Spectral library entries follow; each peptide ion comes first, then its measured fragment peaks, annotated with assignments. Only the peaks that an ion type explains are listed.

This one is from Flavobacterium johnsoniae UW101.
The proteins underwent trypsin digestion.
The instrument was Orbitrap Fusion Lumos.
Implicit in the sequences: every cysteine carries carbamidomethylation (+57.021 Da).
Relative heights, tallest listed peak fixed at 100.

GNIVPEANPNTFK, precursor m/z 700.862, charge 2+
(129.102,15) = y_1-H2O
(130.086,6) = y_1-NH3
(147.112,14) = y_1
(172.072,55) = b_2
(227.103,8) = int(PE)
(257.162,22) = a_3
(285.156,74) = b_3
(384.224,10) = b_4
(412.184,11) = int(PEAN)
(509.253,12) = y_9 2+
(606.326,37) = y_5
(791.404,11) = y_7
(1000.481,11) = y_9-NH3
(1017.500,100) = y_9
ID confidence: high, 99%

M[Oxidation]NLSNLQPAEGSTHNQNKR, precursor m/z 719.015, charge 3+
(169.097,3) = int(PA)
(175.119,11) = y_1
(198.087,8) = b_2-CH4SO
(200.139,4) = int(NL-CO)
(202.082,15) = int(SN)
(228.134,4) = int(NL)
(242.150,4) = int(LQ)
(245.059,9) = b_2-NH3
(262.086,40) = b_2
(297.156,4) = int(QPA)
(298.140,6) = int(PAE)
(303.214,2) = y_2
(311.172,11) = b_3-CH4SO
(315.167,18) = int(NLS)
(347.175,3) = a_3
(356.193,4) = int(NLQ)
(357.159,4) = b_3-H2O
(358.143,6) = b_3-NH3
(375.170,30) = b_3
(398.713,3) = y_6 2+
(417.257,3) = y_3
(426.200,2) = int(QPAE)
(428.251,2) = int(LSNL)
(443.226,3) = int(SNLQ)
(444.191,3) = b_4-H2O
(445.175,3) = b_4-NH3
(462.203,4) = b_4
(521.264,7) = y_9 2+
(545.316,4) = y_4
(559.219,2) = b_5-NH3
(576.245,3) = b_5
(576.779,4) = y_10-H2O 2+
(585.785,8) = y_10 2+
(621.304,8) = y_11 2+
(642.333,2) = y_5-NH3
(659.359,13) = y_5
(660.825,5) = y_12-H2O 2+
(661.321,10) = y_12-NH3 2+
(669.830,89) = y_12 2+
(672.304,4) = b_6-NH3
(689.330,5) = b_6
(724.854,24) = y_13-H2O 2+
(725.348,42) = y_13-NH3 2+
(733.859,5) = y_13 2+
(790.401,6) = y_14 2+
(796.417,13) = y_6
(800.361,3) = b_7-NH3
(838.908,4) = y_15-NH3 2+
(847.422,8) = y_15 2+
(881.934,3) = y_16-H2O 2+
(882.427,6) = y_16-NH3 2+
(890.938,22) = y_16 2+
(897.463,9) = y_7
(938.968,2) = y_17-NH3 2+
(947.480,6) = y_17 2+
(984.496,6) = y_8
(995.993,2) = y_18-NH3 2+
(1024.491,3) = y_9-NH3
(1041.518,28) = y_9
(1152.551,2) = y_10-H2O
(1170.559,17) = y_10
(1241.595,10) = y_11
(1320.640,5) = y_12-H2O
(1321.626,8) = y_12-NH3
(1338.649,100) = y_12
(1449.685,3) = y_13-NH3
(1466.706,5) = y_13
ID confidence: high, 99%

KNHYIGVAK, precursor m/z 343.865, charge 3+
(110.071,48) = imm(H)
(129.102,56) = y_1-H2O
(130.085,30) = y_1-NH3
(136.075,100) = imm(Y)
(147.112,30) = y_1
(157.096,11) = int(GV)
(200.139,8) = y_2-H2O
(218.149,48) = y_2
(228.134,4) = int(GVA)
(243.145,4) = b_2
(252.108,22) = int(NH)
(270.180,6) = int(IGV)
(273.134,5) = int(HY-CO)
(301.128,7) = int(HY)
(362.193,10) = b_3-H2O
(363.177,19) = b_3-NH3
(374.239,13) = y_4
(380.203,15) = b_3
(415.169,5) = int(NHY)
(526.239,8) = b_4-NH3
ID confidence: high, 98%

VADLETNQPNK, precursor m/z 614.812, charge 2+
(129.102,13) = y_1-H2O
(130.086,4) = y_1-NH3
(143.118,66) = a_2
(147.113,9) = y_1
(171.113,58) = b_2
(187.072,3) = int(AD)
(201.123,29) = int(DL-CO)
(212.103,9) = int(PN)
(213.087,2) = int(ET-H2O)
(215.139,4) = int(LE-CO)
(226.118,3) = int(QP)
(229.118,14) = int(DL)
(231.098,2) = int(ET)
(243.109,4) = int(NQ)
(243.134,9) = int(LE)
(243.146,2) = y_2-H2O
(244.129,3) = y_2-NH3
(261.156,8) = y_2
(286.140,98) = b_3
(300.156,7) = int(ADL)
(340.162,2) = int(NQP)
(340.198,10) = y_3-H2O
(341.182,10) = y_3-NH3
(344.157,11) = int(TNQ)
(358.161,8) = int(DLE)
(358.209,99) = y_3
(371.229,12) = a_4
(399.223,5) = b_4
(429.198,4) = int(ADLE)
(459.210,3) = int(DLET)
(463.239,3) = y_8-H2O 2+
(468.257,9) = y_4-H2O
(469.241,18) = y_4-NH3
(472.241,2) = y_8 2+
(473.200,3) = int(ETNQ)
(486.268,7) = y_4
(528.266,3) = b_5
(583.283,4) = y_5-NH3
(600.310,18) = y_5
(606.301,2) = prec-NH3 2+
(683.352,2) = y_6-H2O
(684.333,6) = y_6-NH3
(701.358,75) = y_6
(812.389,21) = y_7-H2O
(830.400,100) = y_7
(871.420,2) = b_8
(925.482,3) = y_8-H2O
(926.464,5) = y_8-NH3
(943.485,43) = y_8
(1040.500,8) = y_9-H2O
(1041.489,12) = y_9-NH3
(1058.510,100) = y_9
(1111.536,3) = y_10-H2O
(1112.530,6) = y_10-NH3
(1129.547,51) = y_10
ID confidence: high, 99%

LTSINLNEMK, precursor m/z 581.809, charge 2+
(129.101,24) = y_1-H2O
(147.113,17) = y_1
(187.143,81) = a_2
(197.128,24) = b_2-H2O
(215.138,20) = b_2
(278.153,18) = y_2
(284.160,32) = b_3-H2O
(634.320,25) = y_5
(748.364,100) = y_6
(948.479,98) = y_8
(1049.523,20) = y_9
ID confidence: high, 99%